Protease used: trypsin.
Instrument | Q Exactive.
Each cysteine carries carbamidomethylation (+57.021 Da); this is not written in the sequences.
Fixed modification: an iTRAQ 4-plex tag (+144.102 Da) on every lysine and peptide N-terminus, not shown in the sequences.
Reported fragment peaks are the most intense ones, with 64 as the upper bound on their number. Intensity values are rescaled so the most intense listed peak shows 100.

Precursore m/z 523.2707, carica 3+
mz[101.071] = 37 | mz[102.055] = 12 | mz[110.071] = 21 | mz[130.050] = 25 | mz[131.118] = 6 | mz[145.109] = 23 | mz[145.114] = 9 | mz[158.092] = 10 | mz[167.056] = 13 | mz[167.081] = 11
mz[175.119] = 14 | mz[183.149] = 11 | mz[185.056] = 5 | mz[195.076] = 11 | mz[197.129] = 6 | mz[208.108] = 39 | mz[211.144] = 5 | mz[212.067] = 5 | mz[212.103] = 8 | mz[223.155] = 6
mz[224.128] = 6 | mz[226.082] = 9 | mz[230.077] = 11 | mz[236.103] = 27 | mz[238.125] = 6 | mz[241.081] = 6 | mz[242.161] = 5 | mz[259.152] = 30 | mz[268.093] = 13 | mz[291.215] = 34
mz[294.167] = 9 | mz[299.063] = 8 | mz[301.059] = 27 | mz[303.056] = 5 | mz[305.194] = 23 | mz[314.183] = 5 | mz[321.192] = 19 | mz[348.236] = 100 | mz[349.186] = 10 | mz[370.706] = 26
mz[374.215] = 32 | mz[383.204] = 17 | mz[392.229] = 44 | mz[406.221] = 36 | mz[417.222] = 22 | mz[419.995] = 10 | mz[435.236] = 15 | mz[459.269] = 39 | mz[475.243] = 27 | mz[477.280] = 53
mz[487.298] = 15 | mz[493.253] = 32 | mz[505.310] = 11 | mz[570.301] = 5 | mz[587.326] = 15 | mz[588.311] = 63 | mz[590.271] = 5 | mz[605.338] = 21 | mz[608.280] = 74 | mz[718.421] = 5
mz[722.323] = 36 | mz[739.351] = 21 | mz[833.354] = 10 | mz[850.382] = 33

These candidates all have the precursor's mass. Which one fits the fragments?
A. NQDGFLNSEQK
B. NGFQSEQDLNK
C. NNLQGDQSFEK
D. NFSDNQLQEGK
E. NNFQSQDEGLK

D
Counting the matched b and y ions gives 2 for A, 2 for B, 2 for C, 11 for D and 3 for E.

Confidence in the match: 99%
Annotated peaks: 101.07 immonium Q, 102.06 immonium E, 145.11 tag ion, 230.08 int. DN, 259.15 b1, 291.22 y1, 294.17 y4-H2O^2+, 348.24 y2, 406.22 b2, 459.27 y3-H2O, 475.24 b3-H2O, 477.28 y3, 493.25 b3, 587.33 y4-H2O, 588.31 y4-NH3, 590.27 b4-H2O, 605.34 y4, 608.28 b4, 718.42 y5, 722.32 b5, 833.35 b6-NH3, 850.38 b6